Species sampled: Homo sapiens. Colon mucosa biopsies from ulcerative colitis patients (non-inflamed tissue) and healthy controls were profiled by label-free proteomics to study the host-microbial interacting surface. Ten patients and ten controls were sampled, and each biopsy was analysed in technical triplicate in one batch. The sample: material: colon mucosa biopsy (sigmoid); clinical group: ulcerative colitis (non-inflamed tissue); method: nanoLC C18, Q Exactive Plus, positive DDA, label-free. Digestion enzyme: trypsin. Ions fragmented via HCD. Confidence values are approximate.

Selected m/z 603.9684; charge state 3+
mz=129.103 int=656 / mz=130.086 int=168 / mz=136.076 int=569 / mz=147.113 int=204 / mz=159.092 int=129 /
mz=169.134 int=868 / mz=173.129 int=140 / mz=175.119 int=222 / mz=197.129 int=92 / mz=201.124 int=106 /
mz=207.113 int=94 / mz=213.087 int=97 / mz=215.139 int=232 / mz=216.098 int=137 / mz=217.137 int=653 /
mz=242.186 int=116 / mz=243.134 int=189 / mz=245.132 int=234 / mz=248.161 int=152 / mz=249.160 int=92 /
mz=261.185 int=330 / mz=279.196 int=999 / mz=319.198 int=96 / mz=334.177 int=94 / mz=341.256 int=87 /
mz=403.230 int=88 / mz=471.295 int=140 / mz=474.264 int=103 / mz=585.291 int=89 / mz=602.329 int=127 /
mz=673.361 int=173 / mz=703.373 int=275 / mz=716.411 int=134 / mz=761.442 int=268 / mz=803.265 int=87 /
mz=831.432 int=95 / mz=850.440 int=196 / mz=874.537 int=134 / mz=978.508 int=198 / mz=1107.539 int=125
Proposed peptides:
* LMLESQEFDHFLATK via the M+1 peak 90%
Formula: C82H125N19O25S | Calculated monoisotopic mass: 1807.8815 Da | Bonds covered: 8 of 14 | Protein match: 2-oxoadipate dehydrogenase complex component E1 (DHTKD1, Q96HY7) | Species: Homo sapiens | Observed mass: 1808.883 Da (M+1 peak) | Order not shown by the fragments: L1-M2, L3-Q6, H10-L12
Assignments: 129.103 -> y1-H2O+, 130.086 -> y1-NH3+, 147.113 -> y1+, 217.137 -> a2+, 245.132 -> b2+, 248.161 -> y2+, 319.198 -> y3+, 716.411 -> y6+, 831.432 -> y7+, 978.508 -> y8+, 1107.539 -> y9+